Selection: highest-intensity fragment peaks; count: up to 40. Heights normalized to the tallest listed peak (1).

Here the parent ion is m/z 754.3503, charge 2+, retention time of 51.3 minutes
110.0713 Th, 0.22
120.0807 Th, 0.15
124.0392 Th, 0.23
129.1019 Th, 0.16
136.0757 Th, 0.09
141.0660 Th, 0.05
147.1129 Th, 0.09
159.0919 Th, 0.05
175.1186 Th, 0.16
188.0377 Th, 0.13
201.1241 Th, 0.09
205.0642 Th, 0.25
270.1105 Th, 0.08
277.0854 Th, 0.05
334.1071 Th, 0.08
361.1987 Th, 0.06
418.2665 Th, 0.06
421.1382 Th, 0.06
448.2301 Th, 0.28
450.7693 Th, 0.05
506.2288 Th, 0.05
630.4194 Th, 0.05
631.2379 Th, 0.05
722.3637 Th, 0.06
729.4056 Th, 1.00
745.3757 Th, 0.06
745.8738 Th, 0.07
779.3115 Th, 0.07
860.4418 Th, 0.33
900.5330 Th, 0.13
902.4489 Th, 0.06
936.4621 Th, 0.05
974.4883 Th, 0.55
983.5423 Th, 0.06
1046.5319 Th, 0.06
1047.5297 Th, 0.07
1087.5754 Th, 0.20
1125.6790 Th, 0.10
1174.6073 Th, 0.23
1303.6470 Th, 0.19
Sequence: GM(ox)ESLNMPAISWR, 0.90
Calculated mass: 1506.6959 Da
Explained intensity: 66%
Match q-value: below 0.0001
Observed mass: 1506.686 Da
Order taken from the database: G1-M2, P8-I10
Annotated peaks: 141.07 = b2-CH4SO, 159.09 = W immonium, 175.12 = y1, 201.12 = int SL, 205.06 = b2, 270.11 = b3-CH4SO, 277.09 = int M(ox)E, 334.11 = b3, 361.20 = y2, 421.14 = b4, 448.23 = y3, 631.24 = b6-NH3, 729.41 = y6, 779.31 = b7, 860.44 = y7, 974.49 = y8, 1087.58 = y9, 1174.61 = y10, 1303.65 = y11

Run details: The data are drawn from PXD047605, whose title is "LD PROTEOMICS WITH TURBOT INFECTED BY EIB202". The sample comes from Scophthalmus maximus. The sample: material: liver lipid droplets; time: 48 hours post-injection; treatment: PBS injection (control). Cleavage enzyme: trypsin. Recorded with HCD fragmentation (instrument: Q Exactive HF).